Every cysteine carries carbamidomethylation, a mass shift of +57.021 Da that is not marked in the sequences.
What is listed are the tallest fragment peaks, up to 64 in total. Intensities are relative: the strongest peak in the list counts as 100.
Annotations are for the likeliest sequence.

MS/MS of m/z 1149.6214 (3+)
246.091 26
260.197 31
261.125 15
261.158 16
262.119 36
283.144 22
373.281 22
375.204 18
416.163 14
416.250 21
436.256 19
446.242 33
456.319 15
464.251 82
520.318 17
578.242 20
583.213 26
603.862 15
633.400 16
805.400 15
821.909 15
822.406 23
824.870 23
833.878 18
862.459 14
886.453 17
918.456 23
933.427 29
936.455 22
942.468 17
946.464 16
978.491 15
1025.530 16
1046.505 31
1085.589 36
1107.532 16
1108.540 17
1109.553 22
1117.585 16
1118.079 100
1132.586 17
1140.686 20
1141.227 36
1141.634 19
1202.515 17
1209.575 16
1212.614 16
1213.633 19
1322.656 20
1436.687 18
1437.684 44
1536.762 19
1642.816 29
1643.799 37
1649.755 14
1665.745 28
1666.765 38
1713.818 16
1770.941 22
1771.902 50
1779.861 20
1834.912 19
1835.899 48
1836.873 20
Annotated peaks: {"y9+": 805.400, "y10+": 942.468, "y16+": 1642.816, "y16++": 821.909, "b12++": 603.862, "y16++ M+1": 822.406}
Sequence: LAVAELKPEAIALVDSIAPDDFILHSALGASDGK
How sure: toss-up
Neutral mass: 3445.842 Da

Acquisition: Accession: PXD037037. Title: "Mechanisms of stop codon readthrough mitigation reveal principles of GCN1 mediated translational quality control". Organisms in this study: Caenorhabditis elegans and Homo sapiens. The proteins underwent trypsin digestion. MS2 spectra: HCD, acquired on Q Exactive HF.